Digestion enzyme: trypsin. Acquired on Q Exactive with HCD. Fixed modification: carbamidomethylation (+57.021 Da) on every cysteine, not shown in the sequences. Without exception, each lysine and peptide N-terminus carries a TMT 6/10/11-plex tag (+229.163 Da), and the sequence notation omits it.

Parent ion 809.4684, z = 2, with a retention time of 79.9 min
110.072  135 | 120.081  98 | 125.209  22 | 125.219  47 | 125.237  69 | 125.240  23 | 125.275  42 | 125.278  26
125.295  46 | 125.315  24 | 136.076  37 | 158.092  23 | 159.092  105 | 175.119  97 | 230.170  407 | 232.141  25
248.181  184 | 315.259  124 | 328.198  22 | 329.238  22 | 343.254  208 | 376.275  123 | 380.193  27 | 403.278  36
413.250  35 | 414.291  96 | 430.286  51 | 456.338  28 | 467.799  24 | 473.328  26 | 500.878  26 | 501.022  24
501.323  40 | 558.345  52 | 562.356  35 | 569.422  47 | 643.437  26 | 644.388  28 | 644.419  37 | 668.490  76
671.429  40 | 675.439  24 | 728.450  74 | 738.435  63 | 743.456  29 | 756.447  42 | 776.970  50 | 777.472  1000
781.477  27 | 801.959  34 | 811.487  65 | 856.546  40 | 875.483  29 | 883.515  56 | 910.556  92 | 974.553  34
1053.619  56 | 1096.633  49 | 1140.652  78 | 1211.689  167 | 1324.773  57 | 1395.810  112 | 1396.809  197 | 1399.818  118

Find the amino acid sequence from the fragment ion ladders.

The 2+ precursor at m/z 809.4684 corresponds to a neutral mass of 1616.922 Da.

y series (read from the C-terminus; start 19.018, water plus a proton):
y1 175.119: +156.101 = R
y2 232.141: +57.022 = G
y ion 644.388: +412.247 = an unresolved gap
y ion 743.456: +99.068 = V
From the end of the y ladder to the whole peptide (MH+): 874.47 = an unresolved gap

For the b series, read from the N-terminus and start from a proton (1.007):
b1 343.254: +342.247 = L/I with the terminal +229.16
b2 414.291: +71.037 = A
b3 501.323: +87.032 = S
b4 558.345: +57.022 = G
b5 671.429: +113.084 = L/I
b6 728.450: +57.021 = G
b7 875.483: +147.033 = M(+15.99)
b8 974.553: +99.070 = V

Result: LASGLGM(ox)V[412.247 Da]GR, incomplete where a mass is shown. I and L are not distinguished.

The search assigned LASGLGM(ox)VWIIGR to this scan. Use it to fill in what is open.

412.247: WII, 412.247 by calculation
Calculated mass 1616.928 Da; observed 1616.922 Da.

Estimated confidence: secure, 99%
Fragment ions:
y1 175.119
y2 232.141
y5 644.388
y6 743.456
b1 343.254
b2 414.291
b3 501.323
b4 558.345
b5 671.429
b6 728.450
b7 875.483
b8 974.553
y1-NH3 158.092
y3-NH3 328.198
y8-CH4SO 883.515
y10-CH4SO 1053.619
y11-CH4SO 1140.652
y12-CH4SO 1211.689
b7-CH4SO 811.487
b8-CH4SO 910.556
b9-CH4SO 1096.633
a1 315.259
a3 473.328
a5 643.437
prec-CH4SO^2+ 777.472
Imm-W 159.092
intact tag 230.170